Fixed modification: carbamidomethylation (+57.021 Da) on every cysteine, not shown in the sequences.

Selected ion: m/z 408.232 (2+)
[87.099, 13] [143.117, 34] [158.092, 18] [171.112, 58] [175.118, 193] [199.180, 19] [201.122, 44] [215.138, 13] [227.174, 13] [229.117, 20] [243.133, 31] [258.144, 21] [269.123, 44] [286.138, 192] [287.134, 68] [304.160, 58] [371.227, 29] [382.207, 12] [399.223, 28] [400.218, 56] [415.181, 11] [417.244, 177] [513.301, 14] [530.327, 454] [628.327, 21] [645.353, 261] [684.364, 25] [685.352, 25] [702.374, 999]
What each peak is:
ion	m/z
a2	143.117
y1-NH3	158.092
b2	171.112
y1	175.118
internal II-CO	199.180
internal DI-CO	201.122
internal IQ[+0.9840]-CO	215.138
internal II	227.174
internal DI	229.117
internal IQ[+0.9840]	243.133
a3	258.144
b3	286.138
y2-NH3	287.134
y2	304.160
a4	371.227
b4	399.223
y3-NH3	400.218
y3	417.244
y4-NH3	513.301
y4	530.327
y5-NH3	628.327
y5	645.353
y6-H2O	684.364
y6-NH3	685.352
y6	702.374
Peptide call: IGDIIQ[+0.9840]R [0.99]
Modifications: deamidation on Q6; Elemental formula: C35H62N10O12; Calculated monoisotopic mass: 814.4549 Da; Share of listed intensity explained: 97%; Cleavages seen: 6 of 6; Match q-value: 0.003; Neutral mass: 814.449 Da; Order not fixed by the main ion series: none

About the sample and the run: Peptides were produced with trypsin as the protease. The fragmentation method was HCD, and the measurements were made on Orbitrap Fusion Lumos.